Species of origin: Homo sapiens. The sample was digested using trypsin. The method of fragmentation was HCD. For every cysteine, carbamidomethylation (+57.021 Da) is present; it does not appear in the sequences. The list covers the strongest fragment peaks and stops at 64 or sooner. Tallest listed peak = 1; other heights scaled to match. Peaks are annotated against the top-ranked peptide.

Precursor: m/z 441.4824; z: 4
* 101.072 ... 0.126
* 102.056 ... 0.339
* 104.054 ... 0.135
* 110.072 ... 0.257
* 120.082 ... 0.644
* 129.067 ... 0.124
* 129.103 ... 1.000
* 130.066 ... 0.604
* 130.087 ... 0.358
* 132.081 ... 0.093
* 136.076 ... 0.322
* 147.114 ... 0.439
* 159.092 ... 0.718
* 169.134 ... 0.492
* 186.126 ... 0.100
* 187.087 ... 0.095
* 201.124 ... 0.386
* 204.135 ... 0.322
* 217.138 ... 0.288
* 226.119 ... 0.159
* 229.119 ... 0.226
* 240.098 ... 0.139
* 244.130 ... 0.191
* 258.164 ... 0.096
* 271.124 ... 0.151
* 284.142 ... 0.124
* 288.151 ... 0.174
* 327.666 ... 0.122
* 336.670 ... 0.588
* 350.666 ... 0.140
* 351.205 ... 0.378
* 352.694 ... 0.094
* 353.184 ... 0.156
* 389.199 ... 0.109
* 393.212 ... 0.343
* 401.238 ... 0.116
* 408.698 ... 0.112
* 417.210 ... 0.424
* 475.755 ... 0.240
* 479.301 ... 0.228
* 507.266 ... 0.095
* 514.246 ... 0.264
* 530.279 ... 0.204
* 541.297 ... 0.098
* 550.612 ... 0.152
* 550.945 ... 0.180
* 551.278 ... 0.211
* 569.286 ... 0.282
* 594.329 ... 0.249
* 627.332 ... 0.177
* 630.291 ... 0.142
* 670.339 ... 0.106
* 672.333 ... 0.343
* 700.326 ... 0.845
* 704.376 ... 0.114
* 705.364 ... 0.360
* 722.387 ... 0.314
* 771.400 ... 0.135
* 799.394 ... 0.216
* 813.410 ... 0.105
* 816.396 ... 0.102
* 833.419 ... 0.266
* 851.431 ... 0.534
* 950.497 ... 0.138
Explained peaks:
147.114: y1 +K
204.135: y2 +G
351.205: y3 +F
479.301: y4 +K
594.329: y5 +D
722.387: y6 +Q
851.431: y7 +E
950.497: y8 +V
475.755: y8(2+)
550.612: y13(3+)
401.238: b3 +IMR
530.279: b4 +E
627.332: b5 +P
813.410: b6 +W
129.103: y1-18
130.087: y1-17
186.126: y2-18
704.376: y6-18
705.364: y6-17
352.694: y6-18(2+)
353.184: y6-17(2+)
833.419: y7-18
417.210: y7-18(2+)
217.138: a2
201.124: internal VE-28
229.119: internal VE
244.130: internal DK
284.142: internal PW
288.151: internal MR
514.246: internal MREP
569.286: internal REPW
101.072: imm(Q)
102.056: imm(E)
104.054: imm(M)
120.082: imm(F)
159.092: imm(W)
550.945: y13(3+) isotope
551.278: y13(3+) 2nd isotope
Ranked matches:
1. IMREPWVEQDKFGK	near certain, 99%
Mods: none
Matched intensity: 64%
Bond coverage: 12 of 13
Protein match: 4-hydroxyphenylpyruvate dioxygenase (HPD, P32754)
Taxon: Homo sapiens
Observed mass: 1761.900 Da
Residues the ladder does not order: M2-R3